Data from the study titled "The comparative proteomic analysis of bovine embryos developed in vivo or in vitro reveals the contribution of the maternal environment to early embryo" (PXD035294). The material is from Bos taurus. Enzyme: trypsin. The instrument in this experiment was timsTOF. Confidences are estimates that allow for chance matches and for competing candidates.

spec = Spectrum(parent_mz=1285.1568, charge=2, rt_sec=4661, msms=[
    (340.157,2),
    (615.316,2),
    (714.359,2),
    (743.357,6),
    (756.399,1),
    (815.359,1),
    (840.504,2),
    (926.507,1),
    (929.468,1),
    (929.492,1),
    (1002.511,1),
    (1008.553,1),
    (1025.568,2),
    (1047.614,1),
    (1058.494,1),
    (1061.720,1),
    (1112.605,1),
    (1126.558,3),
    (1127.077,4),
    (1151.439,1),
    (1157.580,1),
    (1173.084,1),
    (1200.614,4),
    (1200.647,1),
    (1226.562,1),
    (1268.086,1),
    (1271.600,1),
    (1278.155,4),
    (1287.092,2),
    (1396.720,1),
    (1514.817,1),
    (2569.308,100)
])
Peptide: AVFPQNGLVVSSVDVQSVEPVDQR
Conf.: 90%
Mods: none
Formula: C112H181N31O38
Monoisotopic mass: 2568.3184 Da
Error: -7.5 ppm
Backbone bonds with an ion: 8 of 23
Protein: Major vault protein (MVP, Q3SYU9)
Protein's organism: Bos taurus
Residues whose order the peaks leave open: A1-F3, P4-G7, L8-V9, S12-V13, D14-Q16, S17-V18, E19-R24
Ion assignments: b7 = 714.359, y6 = 743.357, b9 = 926.507, y8 = 929.468, b10-NH3 = 1008.553, b10 = 1025.568, b11 = 1112.605, y21++ = 1126.558, y11 = 1271.600, b14-NH3 = 1396.720, precursor = 2569.308